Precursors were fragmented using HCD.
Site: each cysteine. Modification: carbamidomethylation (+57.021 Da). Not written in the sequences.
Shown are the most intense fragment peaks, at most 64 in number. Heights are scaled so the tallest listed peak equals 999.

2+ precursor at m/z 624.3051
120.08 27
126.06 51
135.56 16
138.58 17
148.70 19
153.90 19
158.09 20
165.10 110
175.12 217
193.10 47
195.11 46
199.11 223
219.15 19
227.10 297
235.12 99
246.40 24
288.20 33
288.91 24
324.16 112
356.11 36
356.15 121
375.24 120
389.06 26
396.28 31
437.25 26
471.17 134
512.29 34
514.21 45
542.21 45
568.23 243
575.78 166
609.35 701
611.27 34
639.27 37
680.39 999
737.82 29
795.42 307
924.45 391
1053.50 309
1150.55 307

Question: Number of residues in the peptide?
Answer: Peptide length = 11 residues.

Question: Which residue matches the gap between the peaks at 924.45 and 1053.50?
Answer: The residue matching the gap of 129.05 is glutamate (E), residue mass 129.04.

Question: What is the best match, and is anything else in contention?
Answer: PPEEDAPHSLR
Reliability: 99%

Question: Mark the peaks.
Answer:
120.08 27 ?
126.06 51 ?
135.56 16 ?
138.58 17 ?
148.70 19 ?
153.90 19 ?
158.09 20 y1-NH3
165.10 110 ?
175.12 217 y1
193.10 47 ?
195.11 46 b2
199.11 223 int(PE-CO)
219.15 19 ?
227.10 297 int(PE)
235.12 99 int(PH)
246.40 24 ?
288.20 33 y2
288.91 24 ?
324.16 112 b3
356.11 36 ?
356.15 121 int(PEE)
375.24 120 y3
389.06 26 ?
396.28 31 ?
437.25 26 ?
471.17 134 int(PEED)
512.29 34 y4
514.21 45 ?
542.21 45 int(PEEDA)
568.23 243 b5
575.78 166 y10++
609.35 701 y5
611.27 34 a6
639.27 37 b6
680.39 999 y6
737.82 29 ?
795.42 307 y7
924.45 391 y8
1053.50 309 y9
1150.55 307 y10